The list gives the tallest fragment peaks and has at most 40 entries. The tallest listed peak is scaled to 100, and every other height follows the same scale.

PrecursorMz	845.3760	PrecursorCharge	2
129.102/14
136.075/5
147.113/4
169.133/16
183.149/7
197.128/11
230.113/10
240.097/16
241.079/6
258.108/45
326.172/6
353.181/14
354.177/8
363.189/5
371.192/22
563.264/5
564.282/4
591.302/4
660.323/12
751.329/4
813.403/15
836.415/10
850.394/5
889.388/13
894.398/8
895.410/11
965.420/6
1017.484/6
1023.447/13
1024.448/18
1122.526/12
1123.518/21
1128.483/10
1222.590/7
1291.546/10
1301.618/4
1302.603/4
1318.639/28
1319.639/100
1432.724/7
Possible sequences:
#1 GVNGAYYDVC(cam)SDIEK (90%)
Modifications: carbamidomethylation on C10; Elemental formula: C72H108N18O27S; Calculated mass: 1688.7352 Da; Precursor mass error: +1.3 ppm; Observed mass: 1688.737 Da; Specificity: one end was not made by the enzyme; Stretches of unproven order: G1-A5, S11-E14
Annotation: a2 129.10; imm Y 136.08; y1 147.11; y5 591.30; y6 751.33; y7 850.39; y8 965.42; y9 1128.48; y10 1291.55

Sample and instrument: Enzymatic digestion was performed using trypsin. Fragmentation was done with HCD.